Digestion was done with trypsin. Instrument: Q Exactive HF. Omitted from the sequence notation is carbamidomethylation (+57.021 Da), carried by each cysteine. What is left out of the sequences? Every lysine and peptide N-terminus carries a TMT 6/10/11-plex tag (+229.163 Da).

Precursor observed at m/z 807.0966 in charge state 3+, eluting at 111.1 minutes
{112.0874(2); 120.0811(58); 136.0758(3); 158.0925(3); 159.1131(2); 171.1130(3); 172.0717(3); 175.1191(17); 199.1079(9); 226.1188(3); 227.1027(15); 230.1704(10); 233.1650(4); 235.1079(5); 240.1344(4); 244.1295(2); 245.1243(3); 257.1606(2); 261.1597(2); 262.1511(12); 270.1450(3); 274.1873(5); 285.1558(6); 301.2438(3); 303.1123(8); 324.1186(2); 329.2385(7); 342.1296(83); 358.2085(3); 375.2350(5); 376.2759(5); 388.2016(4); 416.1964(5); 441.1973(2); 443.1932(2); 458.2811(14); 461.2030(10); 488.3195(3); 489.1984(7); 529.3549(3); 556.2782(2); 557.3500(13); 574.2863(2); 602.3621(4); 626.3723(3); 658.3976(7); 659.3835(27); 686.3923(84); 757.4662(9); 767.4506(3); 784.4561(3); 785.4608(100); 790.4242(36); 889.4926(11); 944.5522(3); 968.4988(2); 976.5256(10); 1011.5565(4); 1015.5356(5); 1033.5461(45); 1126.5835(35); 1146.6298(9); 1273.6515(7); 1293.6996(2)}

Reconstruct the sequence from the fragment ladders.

The precursor is at m/z 807.0966, its charge is 3+, and its neutral mass is 2418.268 Da.

y series read C-terminus first; origin at water plus a proton (19.018):
y1 175.1191: +156.1013 = R
y2 262.1511: +87.0320 = S
y3 375.2350: +113.0839 = L/I
y4 488.3195: +113.0845 = L/I
y5 602.3621: +114.0426 = N
y6 659.3835: +57.0214 = G
y7 790.4242: +131.0407 = M
y8 889.4926: +99.0684 = V
y9 976.5256: +87.0330 = S
y10 1033.5461: +57.0205 = G
y11 1146.6298: +113.0837 = L/I
y12 1293.6996: +147.0698 = F
MH+ - last y ion: 1125.58 = residues not identified by this step

Reading from the N-terminal end, the b series starts at a proton (1.007):
b1 329.2385: +328.2312 = V with the terminal +229.16
b2 458.2811: +129.0426 = E
b3 557.3500: +99.0689 = V
b4 686.3923: +129.0423 = E
b5 785.4608: +99.0685 = V
b7 1011.5565: +226.0957 = possibly E + P (order not shown)
b8 1126.5835: +115.0270 = D
b9 1273.6515: +147.0680 = F

That gives VEVEV{226.0957}DFLGSVMGNLLSR; these steps do not settle the rest. I and L are not distinguished.

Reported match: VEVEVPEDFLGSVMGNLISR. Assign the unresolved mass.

The gap of 226.0957 is PE, calculated 226.095.
Total: 2418.267 Da calculated, 2418.268 Da from the precursor.

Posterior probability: 99%
Explained peaks:
b5	785.46
b4	686.39
int(PED)	342.13
imm(F)	120.08
y10	1033.55
y7	790.42
b8	1126.58
y6	659.38
y1	175.12
int(PE)	227.10
b2	458.28
b3	557.35
y2	262.15
y8	889.49
cleaved tag	230.17
y9	976.53
a5	757.47
int(PE-CO)	199.11
y11	1146.63
int(MGN)	303.11
int(PEDF)	489.20
a4	658.40
b1	329.24
b9	1273.65
int(GNL)	285.16
y3	375.24
int(MGNL)	416.20
y10-H2O	1015.54
b7	1011.56
y5	602.36
int(FL-CO)	233.17
a1	301.24
a3	529.35
int(GSV-H2O)	226.12
b5-H2O	767.45
y2-NH3	245.12
y4	488.32
y1-NH3	158.09
int(GN)	172.07
y3-NH3	358.21
int(LG)	171.11
imm(R-NH3)	112.09
y12	1293.70
int(PED-H2O)	324.12
int(FL)	261.16
int(VPED)	441.20
int(GSV)	244.13